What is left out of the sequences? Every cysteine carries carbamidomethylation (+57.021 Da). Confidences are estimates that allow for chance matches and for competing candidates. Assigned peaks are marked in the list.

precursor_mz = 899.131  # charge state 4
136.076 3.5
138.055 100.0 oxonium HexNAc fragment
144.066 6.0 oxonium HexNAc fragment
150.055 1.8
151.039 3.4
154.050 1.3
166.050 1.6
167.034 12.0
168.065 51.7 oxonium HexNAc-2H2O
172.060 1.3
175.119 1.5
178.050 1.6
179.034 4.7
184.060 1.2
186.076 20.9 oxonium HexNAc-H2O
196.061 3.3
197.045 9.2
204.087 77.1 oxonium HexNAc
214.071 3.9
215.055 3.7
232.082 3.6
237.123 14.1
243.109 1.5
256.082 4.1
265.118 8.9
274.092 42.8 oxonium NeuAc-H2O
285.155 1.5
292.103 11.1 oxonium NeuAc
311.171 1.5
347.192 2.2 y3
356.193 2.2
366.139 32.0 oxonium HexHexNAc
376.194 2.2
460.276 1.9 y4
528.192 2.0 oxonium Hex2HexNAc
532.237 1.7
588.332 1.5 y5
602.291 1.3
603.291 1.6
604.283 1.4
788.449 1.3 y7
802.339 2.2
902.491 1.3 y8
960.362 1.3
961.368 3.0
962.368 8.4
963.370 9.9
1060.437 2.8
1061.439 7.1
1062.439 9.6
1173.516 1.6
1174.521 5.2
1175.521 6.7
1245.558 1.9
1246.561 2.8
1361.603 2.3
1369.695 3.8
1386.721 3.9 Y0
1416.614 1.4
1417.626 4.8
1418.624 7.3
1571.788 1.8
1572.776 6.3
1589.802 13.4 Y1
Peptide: QELN[Glycan:HexNAc4Hex5NeuAc2]NSLQLAEK via the M+2 peak, 90%
Elemental formula: C142H235N23O83
Theoretical neutral mass: 3590.4875 Da
Cleavages seen: 5 of 11
Species: Equus caballus
Order taken from the database: Q1-N4, S6-L7, A10-K12

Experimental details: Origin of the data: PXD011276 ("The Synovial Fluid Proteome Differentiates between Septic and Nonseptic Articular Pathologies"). Taxon: Equus caballus. Recorded for this sample: material: synovial fluid; health: osteochondrosis; extract: ProteoMiner low-abundance protein enrichment, on-bead tryptic digest. The digest was prepared with trypsin. Measurements were performed with Q Exactive as the instrument.